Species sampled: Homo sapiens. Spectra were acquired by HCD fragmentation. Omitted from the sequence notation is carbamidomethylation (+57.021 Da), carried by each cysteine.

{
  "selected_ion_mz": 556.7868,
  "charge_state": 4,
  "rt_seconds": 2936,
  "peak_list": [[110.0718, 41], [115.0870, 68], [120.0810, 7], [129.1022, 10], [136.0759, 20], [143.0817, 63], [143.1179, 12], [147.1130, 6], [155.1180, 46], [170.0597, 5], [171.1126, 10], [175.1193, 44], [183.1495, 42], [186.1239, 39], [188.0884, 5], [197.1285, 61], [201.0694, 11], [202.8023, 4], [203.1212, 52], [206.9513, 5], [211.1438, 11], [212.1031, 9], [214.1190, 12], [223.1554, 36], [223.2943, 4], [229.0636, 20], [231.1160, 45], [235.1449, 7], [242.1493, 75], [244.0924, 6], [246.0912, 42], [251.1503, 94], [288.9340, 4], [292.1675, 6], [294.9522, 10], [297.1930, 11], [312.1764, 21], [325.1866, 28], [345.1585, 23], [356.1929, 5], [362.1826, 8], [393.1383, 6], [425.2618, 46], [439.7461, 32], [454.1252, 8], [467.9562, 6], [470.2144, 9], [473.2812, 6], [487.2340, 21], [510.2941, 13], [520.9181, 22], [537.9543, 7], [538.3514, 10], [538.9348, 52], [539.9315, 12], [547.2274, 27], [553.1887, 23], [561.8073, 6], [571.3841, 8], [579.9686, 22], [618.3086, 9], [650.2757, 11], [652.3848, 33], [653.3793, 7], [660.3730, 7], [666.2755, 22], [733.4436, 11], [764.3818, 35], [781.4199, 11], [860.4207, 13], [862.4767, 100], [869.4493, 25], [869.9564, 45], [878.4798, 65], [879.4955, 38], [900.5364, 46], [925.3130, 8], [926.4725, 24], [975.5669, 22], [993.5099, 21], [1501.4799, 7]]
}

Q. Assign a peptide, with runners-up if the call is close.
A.
1. AAVMNPINEYKDPENILHR: 99%

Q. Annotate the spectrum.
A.
- y(1), 175.1193
- y(2), 312.1764
- y(3), 425.2618
- y(4), 538.3514
- y(5), 652.3848
- y(7), 878.4798
- y(7)++, 439.7461
- y(8), 993.5099
- y(12)++, 764.3818
- y(14)++, 869.4493
- y(14)+++, 579.9686
- y(15)++, 926.4725
- b(2), 143.0817
- b(3), 242.1493
- b(5), 487.2340
- a(2), 115.0870
- int NPI, 325.1866
- int VMN, 345.1585
- immonium H, 110.0718
- immonium Y, 136.0759
- y(14)++ iso1, 869.9564

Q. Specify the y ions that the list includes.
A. y1, y2, y3, y4, y5, y7, y8, y12, y14 and y15.